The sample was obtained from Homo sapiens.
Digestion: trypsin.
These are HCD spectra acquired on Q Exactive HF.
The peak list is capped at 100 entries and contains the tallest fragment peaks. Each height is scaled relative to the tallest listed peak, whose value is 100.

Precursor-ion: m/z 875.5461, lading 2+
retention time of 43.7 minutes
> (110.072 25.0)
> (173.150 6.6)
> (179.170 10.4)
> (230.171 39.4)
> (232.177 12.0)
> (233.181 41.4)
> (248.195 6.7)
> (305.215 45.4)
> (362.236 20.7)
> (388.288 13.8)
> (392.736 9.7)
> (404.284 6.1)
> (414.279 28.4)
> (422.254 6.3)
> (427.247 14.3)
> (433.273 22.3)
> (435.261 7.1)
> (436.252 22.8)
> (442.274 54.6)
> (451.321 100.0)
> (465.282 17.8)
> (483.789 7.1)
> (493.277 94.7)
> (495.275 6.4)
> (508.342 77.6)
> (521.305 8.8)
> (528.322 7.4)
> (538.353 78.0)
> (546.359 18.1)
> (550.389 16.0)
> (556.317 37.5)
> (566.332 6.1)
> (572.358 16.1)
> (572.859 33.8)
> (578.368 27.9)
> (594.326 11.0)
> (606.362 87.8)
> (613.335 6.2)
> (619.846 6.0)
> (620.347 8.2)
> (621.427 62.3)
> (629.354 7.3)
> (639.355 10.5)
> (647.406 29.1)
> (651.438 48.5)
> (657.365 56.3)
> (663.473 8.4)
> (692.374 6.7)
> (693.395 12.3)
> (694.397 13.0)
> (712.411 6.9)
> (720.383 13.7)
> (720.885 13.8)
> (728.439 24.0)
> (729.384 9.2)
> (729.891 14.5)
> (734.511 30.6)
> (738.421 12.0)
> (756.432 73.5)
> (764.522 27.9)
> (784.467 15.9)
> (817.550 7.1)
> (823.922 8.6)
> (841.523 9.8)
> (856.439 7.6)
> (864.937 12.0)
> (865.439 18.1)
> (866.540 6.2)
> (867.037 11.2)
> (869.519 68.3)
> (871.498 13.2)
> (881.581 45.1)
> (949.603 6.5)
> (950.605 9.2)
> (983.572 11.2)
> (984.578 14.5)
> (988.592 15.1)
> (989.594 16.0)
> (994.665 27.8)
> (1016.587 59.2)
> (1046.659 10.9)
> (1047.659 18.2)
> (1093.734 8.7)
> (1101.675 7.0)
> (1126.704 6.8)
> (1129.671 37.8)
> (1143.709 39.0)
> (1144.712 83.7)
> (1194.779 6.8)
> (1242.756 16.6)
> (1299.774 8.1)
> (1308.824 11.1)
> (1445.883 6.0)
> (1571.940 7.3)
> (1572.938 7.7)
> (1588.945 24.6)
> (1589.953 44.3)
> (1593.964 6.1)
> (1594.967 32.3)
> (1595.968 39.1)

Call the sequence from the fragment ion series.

The precursor is at m/z 875.5461, its charge is 2+, and its neutral mass is 1749.078 Da.

Starting from water plus a proton (19.018), the y series reads from the C-terminus:
y1 451.321: +432.303 = K(+304.21)
y2 508.342: +57.021 = G
y3 621.427: +113.085 = L/I
y4 734.511: +113.084 = L/I
y5 881.581: +147.070 = F
y6 994.665: +113.084 = L/I
y7 1093.734: +99.069 = V
y8 1194.779: +101.045 = T
y9 1308.824: +114.045 = N
Between the last y ion and the whole peptide (MH+): 441.26 = H with the terminal +304.21

In the b series, reading runs from the N-terminus and begins at a proton (1.007):
b1 442.274: +441.267 = H with the terminal +304.21
b2 556.317: +114.043 = N
b3 657.365: +101.048 = T
b4 756.432: +99.067 = V
b5 869.519: +113.087 = L/I
b6 1016.587: +147.068 = F
b7 1129.671: +113.084 = L/I
b8 1242.756: +113.085 = L/I
b9 1299.774: +57.018 = G
Last b -> MH+ - H2O (whole peptide): 432.30 = K(+304.21)

Match: [TMTpro]-HNTVIFILGK[TMTpro], calculated mass 1749.080 Da. The steps do not tell L from I, so the letters chosen there are not shown by the ladders.

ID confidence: secure
Annotation: imm(H) at 110.07, whole tag at 305.22, a1 at 414.28, b5 2+ at 435.26, b1 at 442.27, y1 at 451.32, y2 at 508.34, a2 at 528.32, b2 at 556.32, y3 at 621.43, b3-H2O at 639.36, b3 at 657.37, a4 at 728.44, y4 at 734.51, b4-H2O at 738.42, b4 at 756.43, a5 at 841.52, prec-H2O 2+ at 866.54, prec-NH3 2+ at 867.04, b5 at 869.52, y5 at 881.58, a6 at 988.59, a6 13C at 989.59, y6 at 994.67, b6 at 1016.59, y7 at 1093.73, a7 at 1101.68, b7 at 1129.67, y8 at 1194.78, b8 at 1242.76, b9 at 1299.77, y9 at 1308.82